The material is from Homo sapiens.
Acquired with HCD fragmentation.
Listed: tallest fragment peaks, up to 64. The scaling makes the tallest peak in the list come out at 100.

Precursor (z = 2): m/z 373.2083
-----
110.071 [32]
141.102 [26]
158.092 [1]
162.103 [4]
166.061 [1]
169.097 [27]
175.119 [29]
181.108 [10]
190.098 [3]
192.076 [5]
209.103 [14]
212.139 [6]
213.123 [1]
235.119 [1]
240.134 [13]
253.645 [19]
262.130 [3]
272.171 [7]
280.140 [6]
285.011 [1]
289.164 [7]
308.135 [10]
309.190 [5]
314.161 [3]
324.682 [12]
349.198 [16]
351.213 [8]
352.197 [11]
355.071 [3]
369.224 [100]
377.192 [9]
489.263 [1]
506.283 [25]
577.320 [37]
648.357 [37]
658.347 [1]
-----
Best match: PAAHPPR [99%]
Formula: C33H52N12O8
Intensity explained: 92%
Backbone bonds with an ion: 6 of 6
From protein: Nesprin-4 (SYNE4, Q8N205)
Assignments:
369.224	y3
577.320	y5
648.357	y6
110.071	immonium H
175.119	y1
169.097	b2
141.102	a2
506.283	y4
253.645	y4++
349.198	a4
209.103	int. AH
240.134	b3
324.682	y6++
352.197	y3-NH3
181.108	int. AH-CO
377.192	b4
351.213	y3-H2O
272.171	y2
289.164	y5++
212.139	a3
280.140	int. AAH
235.119	int. HP
158.092	y1-NH3